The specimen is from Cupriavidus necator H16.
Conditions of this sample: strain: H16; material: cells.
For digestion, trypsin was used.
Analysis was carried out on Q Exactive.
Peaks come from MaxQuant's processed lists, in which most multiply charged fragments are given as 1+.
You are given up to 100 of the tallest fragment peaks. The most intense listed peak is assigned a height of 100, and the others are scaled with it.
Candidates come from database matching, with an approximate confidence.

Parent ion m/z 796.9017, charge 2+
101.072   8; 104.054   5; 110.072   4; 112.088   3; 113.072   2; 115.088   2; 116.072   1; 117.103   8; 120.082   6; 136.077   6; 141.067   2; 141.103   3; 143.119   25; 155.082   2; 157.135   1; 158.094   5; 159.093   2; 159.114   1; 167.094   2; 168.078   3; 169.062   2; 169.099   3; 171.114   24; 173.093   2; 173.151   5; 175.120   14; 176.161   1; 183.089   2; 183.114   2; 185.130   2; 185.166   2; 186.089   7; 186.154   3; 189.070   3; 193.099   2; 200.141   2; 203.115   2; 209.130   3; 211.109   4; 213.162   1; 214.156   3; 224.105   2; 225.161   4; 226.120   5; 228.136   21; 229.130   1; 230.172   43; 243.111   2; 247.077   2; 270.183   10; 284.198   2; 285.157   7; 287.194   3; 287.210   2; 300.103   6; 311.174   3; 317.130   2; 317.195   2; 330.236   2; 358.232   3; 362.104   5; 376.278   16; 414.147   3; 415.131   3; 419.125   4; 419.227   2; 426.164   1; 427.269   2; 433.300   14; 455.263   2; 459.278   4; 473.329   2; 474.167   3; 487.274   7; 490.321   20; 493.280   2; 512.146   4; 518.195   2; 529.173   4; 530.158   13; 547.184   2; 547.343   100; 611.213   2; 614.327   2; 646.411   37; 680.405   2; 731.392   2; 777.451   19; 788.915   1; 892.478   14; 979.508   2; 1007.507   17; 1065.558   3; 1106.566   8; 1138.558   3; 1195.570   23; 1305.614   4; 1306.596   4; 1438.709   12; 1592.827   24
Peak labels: {"y1 +K[TMT6plex]": 376.28, "y2 +G": 433.30, "y3 +G": 490.32, "y4 +G": 547.34, "y5 +V": 646.41, "y6 +M": 777.45, "y7 +D": 892.48, "y8 +D": 1007.51, "y9 +M": 1138.56, "y10 +G": 1195.57, "b2 +GI": 171.11, "b3 +V": 270.18, "b5 +QG": 455.26, "y11-H2O": 1305.61, "y11-NH3": 1306.60, "a2": 143.12, "a5": 427.27, "internal-QG-CO": 158.09, "internal-IV-CO": 185.17, "internal-QG": 186.09, "internal-GM": 189.07, "internal-VQ-CO": 200.14, "internal-IV": 213.16, "internal-VQ": 228.14, "internal-MD": 247.08, "internal-VQG": 285.16, "internal-QGM": 317.13, "internal-MDD": 362.10, "internal-GMDD": 419.13, "immonium Q": 101.07, "immonium M": 104.05, "intact tag": 230.17}
Possible peptides:
#1 GIVQGMDDMVGGGK[TMT6plex] 99%
Calculated monoisotopic mass: 1591.7901 Da; Mass error: -0.8 ppm; Explained intensity: 65%; Bonds covered: 12 of 13; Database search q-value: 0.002; Species: Cupriavidus necator; Measured neutral mass: 1591.789 Da; Order taken from the database: G1-I2